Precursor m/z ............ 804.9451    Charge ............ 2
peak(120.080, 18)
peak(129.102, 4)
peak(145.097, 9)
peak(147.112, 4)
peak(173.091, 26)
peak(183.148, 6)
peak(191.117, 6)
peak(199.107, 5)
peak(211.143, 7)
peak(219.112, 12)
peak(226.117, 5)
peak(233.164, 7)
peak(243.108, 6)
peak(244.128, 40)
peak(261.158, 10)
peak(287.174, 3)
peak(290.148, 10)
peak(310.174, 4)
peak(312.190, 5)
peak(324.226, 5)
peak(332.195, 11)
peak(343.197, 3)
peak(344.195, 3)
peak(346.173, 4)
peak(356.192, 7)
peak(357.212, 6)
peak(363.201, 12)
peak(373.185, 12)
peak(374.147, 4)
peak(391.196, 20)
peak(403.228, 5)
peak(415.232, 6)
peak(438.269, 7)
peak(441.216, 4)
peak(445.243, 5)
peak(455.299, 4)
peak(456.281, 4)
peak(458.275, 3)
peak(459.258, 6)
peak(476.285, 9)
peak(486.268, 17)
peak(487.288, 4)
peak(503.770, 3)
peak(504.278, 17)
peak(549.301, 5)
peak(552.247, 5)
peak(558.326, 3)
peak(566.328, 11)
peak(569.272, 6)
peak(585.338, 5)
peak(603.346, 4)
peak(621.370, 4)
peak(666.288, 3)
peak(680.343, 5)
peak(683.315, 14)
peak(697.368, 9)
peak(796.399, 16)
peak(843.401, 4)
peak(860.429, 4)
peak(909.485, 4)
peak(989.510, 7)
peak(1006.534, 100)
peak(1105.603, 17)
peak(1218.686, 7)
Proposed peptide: TAAFLVPILNQMYK
Conf.: 99%
Modifications: none; Formula: C76H121N17O19S; Share of listed intensity explained: 85%; Bonds covered: 12 of 13; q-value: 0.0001; Precursor neutral mass: 1607.876 Da; Stretches of unproven order: T1-A2
Assigned peaks:
120.080,imm(F)
129.102,y1-H2O+
145.097,a2+
147.112,y1+
173.091,b2+
183.148,internal PI-CO
191.117,internal AF-CO
211.143,internal PI
219.112,internal AF
226.117,b3-H2O+
233.164,internal FL-CO
243.108,internal NQ
244.128,b3+
261.158,internal FL
290.148,internal AAF
310.174,y2+
324.226,internal PIL
332.195,internal AFL
356.192,internal LNQ
363.201,a4+
373.185,b4-H2O+
374.147,internal NQM
391.196,b4+
438.269,internal PILN
441.216,y3+
476.285,a5+
486.268,b5-H2O+
503.770,y8++
504.278,b5+
552.247,y4-NH3+
566.328,internal PILNQ
569.272,y4+
585.338,b6-H2O+
603.346,b6+
666.288,y5-NH3+
683.315,y5+
697.368,internal PILNQM
796.399,y6+
909.485,y7+
989.510,y8-NH3+
1006.534,y8+
1105.603,y9+
1218.686,y10+

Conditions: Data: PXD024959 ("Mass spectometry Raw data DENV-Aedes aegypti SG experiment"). Species in the dataset: Aedes aegypti and Dengue virus. Cleavage enzyme: trypsin.